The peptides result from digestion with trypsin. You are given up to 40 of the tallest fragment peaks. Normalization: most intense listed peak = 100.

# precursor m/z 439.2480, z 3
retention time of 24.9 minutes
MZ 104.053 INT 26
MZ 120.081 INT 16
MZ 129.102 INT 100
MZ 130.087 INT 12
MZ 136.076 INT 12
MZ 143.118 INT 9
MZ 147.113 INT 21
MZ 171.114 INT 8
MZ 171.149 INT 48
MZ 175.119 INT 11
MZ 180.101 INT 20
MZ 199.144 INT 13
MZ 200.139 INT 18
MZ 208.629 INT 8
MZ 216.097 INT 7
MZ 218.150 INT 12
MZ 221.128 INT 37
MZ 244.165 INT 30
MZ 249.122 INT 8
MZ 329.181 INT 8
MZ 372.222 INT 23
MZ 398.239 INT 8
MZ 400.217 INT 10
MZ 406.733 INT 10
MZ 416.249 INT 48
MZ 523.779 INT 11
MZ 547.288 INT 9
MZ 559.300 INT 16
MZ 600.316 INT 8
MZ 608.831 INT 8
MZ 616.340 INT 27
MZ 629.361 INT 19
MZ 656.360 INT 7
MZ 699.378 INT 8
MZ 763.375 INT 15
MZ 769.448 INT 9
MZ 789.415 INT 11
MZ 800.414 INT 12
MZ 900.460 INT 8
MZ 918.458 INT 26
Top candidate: VVAKEELMPTAK
P(correct): 99%
Mods: none
Bond coverage: 10 of 11
Observed mass: 1314.722 Da
Marked peaks: 147.11 (y1), 218.15 (y2), 416.25 (y4), 208.63 (y4++), 547.29 (y5), 789.42 (y7), 918.46 (y8), 523.78 (y9++), 559.30 (y10++), 608.83 (y11++), 199.14 (b2), 656.36 (b6), 769.45 (b7), 129.10 (y1-H2O), 130.09 (y1-NH3), 200.14 (y2-H2O), 398.24 (y4-H2O), 600.32 (y11-NH3++), 171.15 (a2), 143.12 (int(VA-CO)), 171.11 (int(VA)), 329.18 (int(AKE)), 104.05 (M immonium)